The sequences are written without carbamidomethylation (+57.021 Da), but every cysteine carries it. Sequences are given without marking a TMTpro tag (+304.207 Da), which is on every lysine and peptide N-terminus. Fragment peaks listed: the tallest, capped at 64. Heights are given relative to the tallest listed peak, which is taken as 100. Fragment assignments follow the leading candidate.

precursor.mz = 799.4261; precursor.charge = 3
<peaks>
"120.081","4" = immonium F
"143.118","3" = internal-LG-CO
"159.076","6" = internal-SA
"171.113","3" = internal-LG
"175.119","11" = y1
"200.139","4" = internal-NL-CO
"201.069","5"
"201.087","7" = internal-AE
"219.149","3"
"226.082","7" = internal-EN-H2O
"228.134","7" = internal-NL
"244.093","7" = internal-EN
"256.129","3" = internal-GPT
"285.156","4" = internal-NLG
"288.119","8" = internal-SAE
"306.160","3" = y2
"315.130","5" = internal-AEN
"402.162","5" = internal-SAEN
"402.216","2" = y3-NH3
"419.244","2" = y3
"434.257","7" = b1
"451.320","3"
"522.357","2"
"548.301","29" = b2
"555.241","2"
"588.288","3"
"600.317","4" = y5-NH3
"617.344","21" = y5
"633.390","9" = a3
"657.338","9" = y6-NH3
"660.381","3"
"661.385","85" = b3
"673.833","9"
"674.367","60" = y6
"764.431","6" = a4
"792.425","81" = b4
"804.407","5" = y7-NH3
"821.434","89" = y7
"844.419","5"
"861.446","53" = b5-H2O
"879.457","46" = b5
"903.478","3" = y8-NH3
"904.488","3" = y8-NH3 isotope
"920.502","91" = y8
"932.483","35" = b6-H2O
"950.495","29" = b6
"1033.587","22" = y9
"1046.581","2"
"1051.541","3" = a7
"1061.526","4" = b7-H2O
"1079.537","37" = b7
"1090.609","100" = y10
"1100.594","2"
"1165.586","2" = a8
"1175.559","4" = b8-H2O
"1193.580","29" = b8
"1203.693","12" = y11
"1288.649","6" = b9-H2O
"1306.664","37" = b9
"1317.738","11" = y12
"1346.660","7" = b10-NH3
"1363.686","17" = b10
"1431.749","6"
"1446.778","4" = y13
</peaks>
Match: ENLMSAENLGIVFGPTLMR, very high, 99%
Modifications: only the fixed ones
Formula: C99[13C]7H175N25[15N]2O31S2
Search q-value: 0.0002
Observed mass: 2395.256 Da
Stretches of unproven order: P15-T16

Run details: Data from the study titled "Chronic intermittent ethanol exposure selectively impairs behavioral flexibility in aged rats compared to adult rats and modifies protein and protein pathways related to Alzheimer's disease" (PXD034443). The sample analysed here came from Rattus norvegicus. The sample: material: hippocampus; time: young adult (8 weeks old at start); tmt mix: ethanol gavage and water gavage rats; fraction: 11. The enzyme used for digestion was trypsin. MS instrument: Q Exactive HF.